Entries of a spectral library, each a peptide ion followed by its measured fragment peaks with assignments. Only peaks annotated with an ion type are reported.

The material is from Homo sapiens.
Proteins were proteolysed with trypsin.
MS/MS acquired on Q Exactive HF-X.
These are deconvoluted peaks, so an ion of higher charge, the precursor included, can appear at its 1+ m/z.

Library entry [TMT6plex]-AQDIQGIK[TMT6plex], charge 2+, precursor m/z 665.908
```text
101.07 2 Imm-Q
230.17 57 whole tag
273.21 6 a1
301.21 9 b1
376.28 23 y1
429.27 4 b2
489.36 3 y2
544.29 24 b3
546.38 9 y3
657.38 5 b4
674.44 6 y4
785.44 7 b5
787.53 8 y5
842.46 6 b6
902.55 3 y6
927.55 2 a7
955.54 4 b7
1030.61 2 y7
1330.81 100 prec
```
Chance of being right: 0.99

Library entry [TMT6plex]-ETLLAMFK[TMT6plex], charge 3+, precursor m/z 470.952
```text
104.05 32 Imm-M
120.08 40 Imm-F
175.09 8 internal AM-CO
203.08 2 internal AM
230.17 33 whole tag
262.18 3 y2^2
331.22 3 a1
359.21 12 b1
376.28 64 y1
432.27 6 a2
460.26 47 b2
523.34 88 y2
545.35 20 a3
555.34 3 b3-H2O
573.34 100 b3
654.39 21 y3
658.43 6 a4
686.43 61 b4
725.42 10 y4
757.47 33 b5
```
Chance of being right: 0.99

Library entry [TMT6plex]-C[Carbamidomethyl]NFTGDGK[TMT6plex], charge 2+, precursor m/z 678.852
```text
230.17 38 whole tag
362.21 7 a1
376.28 5 y1
390.20 12 b1
433.30 41 y2
476.25 3 a2
504.24 10 b2
548.32 2 y3
605.35 8 y4
623.32 8 a3
651.31 6 b3
669.85 1 prec-H2O^2
706.39 9 y5
724.37 2 a4
752.36 4 b4
809.38 2 b5
853.46 5 y6
924.41 19 b6
967.51 6 y7
981.43 1 b7
1356.70 100 prec
```
Chance of being right: 0.99

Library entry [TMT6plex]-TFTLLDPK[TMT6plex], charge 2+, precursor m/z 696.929
```text
120.08 6 Imm-F
230.17 44 whole tag
303.22 5 a1
331.22 14 b1
376.28 13 y1
450.29 3 a2
473.33 100 y2
478.29 8 b2
551.34 2 a3
561.32 2 b3-H2O
579.33 13 b3
588.36 4 y3
664.42 3 a4
674.41 2 b4-H2O
692.42 11 b4
701.44 2 y4
805.50 5 b5
902.52 2 b6-H2O
915.57 1 y6
920.53 36 b6
1062.64 2 y7
1392.84 21 prec
```
Chance of being right: 0.99